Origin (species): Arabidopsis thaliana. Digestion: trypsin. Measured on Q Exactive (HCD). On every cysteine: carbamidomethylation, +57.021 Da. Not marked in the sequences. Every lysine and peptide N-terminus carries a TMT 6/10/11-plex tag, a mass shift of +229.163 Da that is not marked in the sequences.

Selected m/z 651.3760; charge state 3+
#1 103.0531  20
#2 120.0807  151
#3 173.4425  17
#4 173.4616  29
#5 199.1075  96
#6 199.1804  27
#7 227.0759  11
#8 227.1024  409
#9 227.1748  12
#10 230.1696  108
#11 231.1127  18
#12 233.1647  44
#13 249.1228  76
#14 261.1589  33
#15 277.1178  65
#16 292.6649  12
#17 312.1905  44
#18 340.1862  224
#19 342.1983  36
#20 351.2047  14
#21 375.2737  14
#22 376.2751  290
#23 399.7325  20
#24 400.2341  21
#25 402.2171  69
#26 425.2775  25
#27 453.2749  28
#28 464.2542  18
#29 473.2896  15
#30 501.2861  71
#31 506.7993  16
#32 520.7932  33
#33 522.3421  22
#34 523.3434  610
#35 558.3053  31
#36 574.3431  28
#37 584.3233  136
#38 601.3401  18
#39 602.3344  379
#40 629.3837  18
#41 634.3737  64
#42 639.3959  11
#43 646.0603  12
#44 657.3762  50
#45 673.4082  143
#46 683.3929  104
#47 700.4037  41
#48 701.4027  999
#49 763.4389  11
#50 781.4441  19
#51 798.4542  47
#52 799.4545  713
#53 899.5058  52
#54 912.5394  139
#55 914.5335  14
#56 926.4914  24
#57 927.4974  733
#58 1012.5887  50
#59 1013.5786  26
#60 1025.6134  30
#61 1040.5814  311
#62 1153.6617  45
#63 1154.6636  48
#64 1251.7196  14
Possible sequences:
#1 GDVTVPELIFEFK (firm)
Mods: only the fixed ones
Chemical formula: C87[13C]8H148N16[15N]2O25
Explained intensity: 91%
Backbone bonds with an ion: 10 of 12
Measured neutral mass: 1951.106 Da
Peak assignments:
#1 103.0531  20 n/a
#2 120.0807  151 imm. F
#3 173.4425  17 n/a
#4 173.4616  29 n/a
#5 199.1075  96 int(PE-CO)
#6 199.1804  27 int(LI-CO)
#7 227.0759  11 n/a
#8 227.1024  409 int(PE)
#9 227.1748  12 int(LI)
#10 230.1696  108 tag ion
#11 231.1127  18 n/a
#12 233.1647  44 int(IF-CO)
#13 249.1228  76 int(FE-CO)
#14 261.1589  33 int(IF)
#15 277.1178  65 int(FE)
#16 292.6649  12 n/a
#17 312.1905  44 n/a
#18 340.1862  224 int(PEL)
#19 342.1983  36 n/a
#20 351.2047  14 n/a
#21 375.2737  14 n/a
#22 376.2751  290 y1
#23 399.7325  20 n/a
#24 400.2341  21 y4++
#25 402.2171  69 b2
#26 425.2775  25 n/a
#27 453.2749  28 n/a
#28 464.2542  18 n/a
#29 473.2896  15 a3
#30 501.2861  71 b3
#31 506.7993  16 n/a
#32 520.7932  33 n/a
#33 522.3421  22 n/a
#34 523.3434  610 y2
#35 558.3053  31 n/a
#36 574.3431  28 a4
#37 584.3233  136 b4-H2O
#38 601.3401  18 n/a
#39 602.3344  379 b4
#40 629.3837  18 n/a
#41 634.3737  64 y3-H2O
#42 639.3959  11 n/a
#43 646.0603  12 n/a
#44 657.3762  50 n/a
#45 673.4082  143 a5
#46 683.3929  104 b5-H2O
#47 700.4037  41 n/a
#48 701.4027  999 b5
#49 763.4389  11 n/a
#50 781.4441  19 y4-H2O
#51 798.4542  47 b6
#52 799.4545  713 y4
#53 899.5058  52 a7
#54 912.5394  139 y5
#55 914.5335  14 n/a
#56 926.4914  24 n/a
#57 927.4974  733 b7
#58 1012.5887  50 a8
#59 1013.5786  26 n/a
#60 1025.6134  30 y6
#61 1040.5814  311 b8
#62 1153.6617  45 b9
#63 1154.6636  48 y7
#64 1251.7196  14 y8